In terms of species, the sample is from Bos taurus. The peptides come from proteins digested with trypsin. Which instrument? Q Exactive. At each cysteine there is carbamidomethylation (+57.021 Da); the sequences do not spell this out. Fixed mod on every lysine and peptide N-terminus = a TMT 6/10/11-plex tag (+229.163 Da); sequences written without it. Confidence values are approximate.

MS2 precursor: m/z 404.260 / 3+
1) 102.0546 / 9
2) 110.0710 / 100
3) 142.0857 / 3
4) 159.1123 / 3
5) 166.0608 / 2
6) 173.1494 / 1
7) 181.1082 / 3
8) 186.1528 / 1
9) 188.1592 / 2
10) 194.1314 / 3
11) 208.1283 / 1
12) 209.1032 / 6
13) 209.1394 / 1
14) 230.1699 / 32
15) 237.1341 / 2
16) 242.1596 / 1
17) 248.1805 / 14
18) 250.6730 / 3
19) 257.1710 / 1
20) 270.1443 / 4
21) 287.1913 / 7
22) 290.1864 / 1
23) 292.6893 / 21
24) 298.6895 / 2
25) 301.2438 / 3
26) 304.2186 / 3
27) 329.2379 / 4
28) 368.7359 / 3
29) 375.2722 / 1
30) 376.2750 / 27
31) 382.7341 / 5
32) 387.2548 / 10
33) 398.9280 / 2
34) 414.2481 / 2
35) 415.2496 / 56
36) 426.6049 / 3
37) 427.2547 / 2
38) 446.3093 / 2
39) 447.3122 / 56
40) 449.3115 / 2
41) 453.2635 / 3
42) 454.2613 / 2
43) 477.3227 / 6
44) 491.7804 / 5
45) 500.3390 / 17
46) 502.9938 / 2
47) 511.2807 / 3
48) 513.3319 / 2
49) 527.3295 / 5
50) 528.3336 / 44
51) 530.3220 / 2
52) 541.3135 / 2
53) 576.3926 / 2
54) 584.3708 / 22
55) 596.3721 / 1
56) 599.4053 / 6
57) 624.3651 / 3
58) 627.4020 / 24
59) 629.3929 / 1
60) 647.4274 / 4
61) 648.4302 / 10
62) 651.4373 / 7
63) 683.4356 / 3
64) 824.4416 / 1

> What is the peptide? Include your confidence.
GQIVHAK [high, 99%]

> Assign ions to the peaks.
110.0710 imm. H
447.3122 y2+
415.2496 b2+
528.3336 b3+
230.1699 tag ion
376.2750 y1+
627.4020 b4+
584.3708 y3+
292.6893 y3++
500.3390 a3+
387.2548 a2+
287.1913 b1+
209.1032 internal HA
599.4053 a4+
382.7341 b5++
181.1082 internal HA-CO
683.4356 y4+
237.1341 internal VH
209.1394 internal VH-CO

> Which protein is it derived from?
Complement C3 (LOC528040, E1B805), residues 496 to 502.